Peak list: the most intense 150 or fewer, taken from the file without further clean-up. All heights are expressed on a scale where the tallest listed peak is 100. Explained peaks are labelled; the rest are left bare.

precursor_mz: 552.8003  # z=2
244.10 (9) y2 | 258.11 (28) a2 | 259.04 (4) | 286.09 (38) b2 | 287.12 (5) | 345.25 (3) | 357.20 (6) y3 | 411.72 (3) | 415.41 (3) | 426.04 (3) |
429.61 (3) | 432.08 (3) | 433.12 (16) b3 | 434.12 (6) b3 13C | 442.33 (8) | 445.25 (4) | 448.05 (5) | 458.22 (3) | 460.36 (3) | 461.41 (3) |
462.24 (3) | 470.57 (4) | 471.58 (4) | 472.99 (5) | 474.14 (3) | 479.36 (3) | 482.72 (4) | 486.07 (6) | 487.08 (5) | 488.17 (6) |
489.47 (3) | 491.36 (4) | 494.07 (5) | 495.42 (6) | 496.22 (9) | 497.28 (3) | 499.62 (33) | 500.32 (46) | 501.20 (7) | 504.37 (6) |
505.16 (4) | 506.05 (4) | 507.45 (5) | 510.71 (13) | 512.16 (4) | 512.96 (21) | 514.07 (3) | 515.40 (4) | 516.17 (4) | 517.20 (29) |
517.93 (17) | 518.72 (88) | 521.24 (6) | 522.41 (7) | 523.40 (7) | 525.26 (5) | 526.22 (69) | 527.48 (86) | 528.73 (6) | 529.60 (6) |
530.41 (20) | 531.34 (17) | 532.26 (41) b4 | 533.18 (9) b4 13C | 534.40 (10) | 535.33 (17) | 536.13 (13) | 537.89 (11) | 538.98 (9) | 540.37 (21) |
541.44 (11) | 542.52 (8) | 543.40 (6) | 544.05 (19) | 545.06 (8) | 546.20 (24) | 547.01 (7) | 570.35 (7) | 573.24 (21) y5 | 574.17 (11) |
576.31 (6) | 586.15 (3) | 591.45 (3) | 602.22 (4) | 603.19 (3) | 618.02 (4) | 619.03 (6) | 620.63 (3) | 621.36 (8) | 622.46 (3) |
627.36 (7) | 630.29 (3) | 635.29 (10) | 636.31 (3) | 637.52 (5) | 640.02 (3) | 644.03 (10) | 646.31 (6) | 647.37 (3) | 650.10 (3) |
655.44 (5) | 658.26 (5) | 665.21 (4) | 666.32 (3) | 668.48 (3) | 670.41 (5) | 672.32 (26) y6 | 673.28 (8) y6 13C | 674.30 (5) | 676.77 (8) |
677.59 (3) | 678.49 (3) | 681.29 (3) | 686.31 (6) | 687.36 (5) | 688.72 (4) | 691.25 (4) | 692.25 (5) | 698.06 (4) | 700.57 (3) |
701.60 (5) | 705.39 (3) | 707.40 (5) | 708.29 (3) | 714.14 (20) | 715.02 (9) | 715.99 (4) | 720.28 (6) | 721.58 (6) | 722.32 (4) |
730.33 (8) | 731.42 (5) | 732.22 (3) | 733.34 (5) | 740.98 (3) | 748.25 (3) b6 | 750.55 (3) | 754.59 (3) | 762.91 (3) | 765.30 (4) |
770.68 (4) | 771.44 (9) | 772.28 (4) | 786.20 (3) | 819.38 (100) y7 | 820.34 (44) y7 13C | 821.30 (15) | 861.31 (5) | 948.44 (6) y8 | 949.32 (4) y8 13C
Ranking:
- [+57.0215]-VEFVSELPK (0.80)
- something else (0.20)

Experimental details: Recorded for this sample: material: liver. Digestion was done with trypsin. Fragmentation technique: CID. Fragment masses are of low resolution, good to about 0.5 m/z.